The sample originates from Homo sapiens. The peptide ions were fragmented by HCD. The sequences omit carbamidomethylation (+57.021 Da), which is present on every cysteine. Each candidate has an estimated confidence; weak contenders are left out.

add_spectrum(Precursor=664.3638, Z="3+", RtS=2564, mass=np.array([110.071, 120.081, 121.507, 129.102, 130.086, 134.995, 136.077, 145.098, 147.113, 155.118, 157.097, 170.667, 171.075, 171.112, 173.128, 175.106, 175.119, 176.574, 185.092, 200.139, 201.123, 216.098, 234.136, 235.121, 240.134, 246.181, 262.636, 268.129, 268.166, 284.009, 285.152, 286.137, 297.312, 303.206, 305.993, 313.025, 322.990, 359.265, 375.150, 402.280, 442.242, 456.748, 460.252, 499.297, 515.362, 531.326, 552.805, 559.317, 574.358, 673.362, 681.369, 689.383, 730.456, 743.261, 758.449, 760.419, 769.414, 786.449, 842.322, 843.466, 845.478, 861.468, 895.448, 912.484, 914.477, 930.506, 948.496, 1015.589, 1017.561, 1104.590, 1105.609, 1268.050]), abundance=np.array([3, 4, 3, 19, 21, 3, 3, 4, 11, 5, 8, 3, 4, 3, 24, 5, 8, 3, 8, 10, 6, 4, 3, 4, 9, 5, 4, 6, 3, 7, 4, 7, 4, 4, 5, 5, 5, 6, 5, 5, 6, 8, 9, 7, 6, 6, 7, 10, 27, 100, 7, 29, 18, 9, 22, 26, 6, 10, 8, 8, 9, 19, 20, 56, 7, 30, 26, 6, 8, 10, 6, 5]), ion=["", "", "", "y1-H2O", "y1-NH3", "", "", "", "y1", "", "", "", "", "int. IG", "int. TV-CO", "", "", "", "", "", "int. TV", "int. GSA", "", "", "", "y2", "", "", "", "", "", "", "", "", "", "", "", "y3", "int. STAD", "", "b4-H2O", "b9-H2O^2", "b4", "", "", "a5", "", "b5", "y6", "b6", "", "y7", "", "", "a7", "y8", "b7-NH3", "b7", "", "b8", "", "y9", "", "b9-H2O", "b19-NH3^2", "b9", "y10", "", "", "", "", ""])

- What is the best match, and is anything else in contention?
  RTTTVNIGSISTADGSALVK
Probability: 0.99

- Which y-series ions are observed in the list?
  y1, y2, y3, y6, y7, y8, y9 and y10.